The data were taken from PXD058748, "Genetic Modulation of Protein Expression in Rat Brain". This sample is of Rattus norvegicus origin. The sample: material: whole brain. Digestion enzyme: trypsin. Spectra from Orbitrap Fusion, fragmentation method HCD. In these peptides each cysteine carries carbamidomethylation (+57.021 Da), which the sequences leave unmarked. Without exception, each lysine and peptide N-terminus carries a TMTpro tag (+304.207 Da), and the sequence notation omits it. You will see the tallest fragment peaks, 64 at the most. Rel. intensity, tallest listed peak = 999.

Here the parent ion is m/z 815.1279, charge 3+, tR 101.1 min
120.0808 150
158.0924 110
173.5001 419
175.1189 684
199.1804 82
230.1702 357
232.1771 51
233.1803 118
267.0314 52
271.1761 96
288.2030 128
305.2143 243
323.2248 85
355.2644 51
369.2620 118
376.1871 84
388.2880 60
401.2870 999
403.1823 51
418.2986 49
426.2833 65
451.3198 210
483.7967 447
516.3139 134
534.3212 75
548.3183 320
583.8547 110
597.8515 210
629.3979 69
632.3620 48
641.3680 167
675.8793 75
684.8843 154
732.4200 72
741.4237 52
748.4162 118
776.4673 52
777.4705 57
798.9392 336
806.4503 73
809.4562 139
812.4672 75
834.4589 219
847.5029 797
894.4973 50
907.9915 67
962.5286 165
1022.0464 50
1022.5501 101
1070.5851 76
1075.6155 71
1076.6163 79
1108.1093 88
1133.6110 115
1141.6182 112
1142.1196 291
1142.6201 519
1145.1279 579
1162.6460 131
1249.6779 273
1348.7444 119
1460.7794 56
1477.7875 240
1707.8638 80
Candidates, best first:
1) KNDEVSSLDAFLDLIR (confidence 99%)
Modifications: only the fixed ones
Formula: C96[13C]14H181N23[15N]4O34
Monoisotopic mass: 2442.3615 Da
Error: +0.1 ppm
Bonds covered: 15 of 15
Residues the ladder does not order: none
Peak assignments:
120.0808 150 imm F
158.0924 110 y1-NH3
173.5001 419 unknown
175.1189 684 y1
199.1804 82 unknown
230.1702 357 unknown
232.1771 51 unknown
233.1803 118 unknown
267.0314 52 unknown
271.1761 96 y2-NH3
288.2030 128 y2
305.2143 243 cleaved tag
323.2248 85 unknown
355.2644 51 unknown
369.2620 118 b1^2
376.1871 84 int(FLD)
388.2880 60 unknown
401.2870 999 y3
403.1823 51 int(EVSS)
418.2986 49 unknown
426.2833 65 b2^2
451.3198 210 unknown
483.7967 447 b3^2
516.3139 134 y4
534.3212 75 unknown
548.3183 320 b4^2
583.8547 110 unknown
597.8515 210 b5^2
629.3979 69 y5
632.3620 48 b6-H2O^2
641.3680 167 b6^2
675.8793 75 b7-H2O^2
684.8843 154 b7^2
732.4200 72 b8-H2O^2
741.4237 52 b8^2
748.4162 118 unknown
776.4673 52 y6
777.4705 57 unknown
798.9392 336 b9^2
806.4503 73 unknown
809.4562 139 precursor-NH3^3
812.4672 75 unknown
834.4589 219 b10^2
847.5029 797 y7
894.4973 50 unknown
907.9915 67 b11^2
962.5286 165 y8
1022.0464 50 b13^2
1022.5501 101 b13^2 M+1
1070.5851 76 unknown
1075.6155 71 y9
1076.6163 79 y9 M+1
1108.1093 88 unknown
1133.6110 115 unknown
1141.6182 112 unknown
1142.1196 291 unknown
1142.6201 519 unknown
1145.1279 579 unknown
1162.6460 131 y10
1249.6779 273 y11
1348.7444 119 y12
1460.7794 56 unknown
1477.7875 240 y13
1707.8638 80 unknown